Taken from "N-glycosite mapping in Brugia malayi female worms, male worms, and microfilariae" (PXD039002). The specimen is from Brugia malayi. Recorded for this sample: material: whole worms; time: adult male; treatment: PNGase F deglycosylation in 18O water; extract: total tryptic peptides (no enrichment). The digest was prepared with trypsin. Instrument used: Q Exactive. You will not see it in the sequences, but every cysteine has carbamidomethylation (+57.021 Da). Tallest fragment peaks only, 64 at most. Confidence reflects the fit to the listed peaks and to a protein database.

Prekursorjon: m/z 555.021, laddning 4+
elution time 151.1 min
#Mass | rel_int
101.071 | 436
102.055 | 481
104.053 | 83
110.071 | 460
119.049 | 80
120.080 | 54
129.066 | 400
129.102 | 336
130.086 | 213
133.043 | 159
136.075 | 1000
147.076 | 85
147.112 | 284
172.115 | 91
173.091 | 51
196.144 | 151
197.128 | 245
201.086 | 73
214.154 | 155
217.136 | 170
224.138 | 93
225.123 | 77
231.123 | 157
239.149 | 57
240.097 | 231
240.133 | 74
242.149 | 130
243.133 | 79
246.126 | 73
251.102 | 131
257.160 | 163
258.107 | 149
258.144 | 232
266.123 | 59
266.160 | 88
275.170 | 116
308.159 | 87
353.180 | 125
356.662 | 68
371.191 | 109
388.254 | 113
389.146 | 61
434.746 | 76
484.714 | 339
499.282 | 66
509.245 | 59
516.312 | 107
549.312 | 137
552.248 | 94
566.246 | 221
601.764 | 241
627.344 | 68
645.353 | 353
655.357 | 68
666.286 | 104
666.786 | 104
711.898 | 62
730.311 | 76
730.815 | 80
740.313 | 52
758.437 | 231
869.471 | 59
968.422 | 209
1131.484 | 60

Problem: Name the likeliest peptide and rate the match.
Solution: KHQDACLDYAEQIEQLQK [0.99]

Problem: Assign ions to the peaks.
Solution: {"101.07": "imm. Q", "102.06": "imm. E", "110.07": "imm. H", "129.10": "y(1)-H2O", "130.09": "y(1)-NH3", "133.04": "imm. C(cam)", "136.08": "imm. Y", "147.11": "y(1)", "173.09": "int AE-CO", "201.09": "int AE", "214.15": "int QI-CO", "225.12": "int IE-H2O", "240.10": "int EQ-H2O", "242.15": "int QI", "243.13": "int IE", "257.16": "y(2)-H2O", "258.11": "int EQ", "258.14": "y(2)-NH3", "266.12": "int HQ", "266.16": "b(2)", "275.17": "y(2)", "353.18": "int EQI-H2O", "371.19": "int EQI", "388.25": "y(3)", "389.15": "int CLD", "434.75": "y(7)-H2O++", "484.71": "b(8)++", "499.28": "y(4)-NH3", "509.25": "b(4)", "516.31": "y(4)", "566.25": "b(9)++", "601.76": "b(10)++", "627.34": "y(5)-H2O", "645.35": "y(5)", "666.29": "b(11)++", "666.79": "b(11)++ isotope", "730.31": "b(12)++", "730.82": "b(12)++ isotope", "740.31": "b(6)", "758.44": "y(6)", "869.47": "y(7)-NH3", "968.42": "b(8)", "1131.48": "b(9)"}

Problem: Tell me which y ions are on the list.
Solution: y1, y2, y3, y4, y5 and y6.

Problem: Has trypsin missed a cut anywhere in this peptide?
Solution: 1, located after K1.